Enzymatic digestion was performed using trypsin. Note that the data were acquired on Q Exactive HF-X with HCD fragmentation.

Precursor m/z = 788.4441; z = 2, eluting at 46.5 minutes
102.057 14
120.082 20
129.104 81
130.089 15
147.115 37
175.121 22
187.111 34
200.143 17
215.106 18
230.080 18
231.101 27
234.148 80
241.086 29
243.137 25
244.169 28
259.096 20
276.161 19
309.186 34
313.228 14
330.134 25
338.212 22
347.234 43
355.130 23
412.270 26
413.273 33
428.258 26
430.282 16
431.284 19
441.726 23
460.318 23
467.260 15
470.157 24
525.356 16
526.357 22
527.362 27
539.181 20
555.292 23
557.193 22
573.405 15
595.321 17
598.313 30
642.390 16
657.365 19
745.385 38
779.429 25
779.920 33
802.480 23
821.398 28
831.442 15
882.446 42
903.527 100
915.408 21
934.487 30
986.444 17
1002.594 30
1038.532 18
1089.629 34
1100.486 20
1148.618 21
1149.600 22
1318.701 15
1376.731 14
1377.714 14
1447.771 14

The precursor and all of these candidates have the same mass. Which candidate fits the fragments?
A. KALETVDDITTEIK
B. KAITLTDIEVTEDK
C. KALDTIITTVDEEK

It is C, KALDTIITTVDEEK. b and y ion matches: 7 for A, 6 for B and 11 for C.

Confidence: good, 90%
Ions assigned: 129.104 [y1-H2O]; 147.115 [y1]; 779.920 [p-NH3++]; 934.487 [y8]; 821.398 [y7]; 428.258 [b4]; 779.429 [p-H2O++]; 1148.618 [y10]; 276.161 [y2]; 200.143 [b2]; 642.390 [b6]; 130.089 [y1-NH3]; 313.228 [b3]; 1447.771 [y13]; 1376.731 [y12]; 102.057 [Imm-E]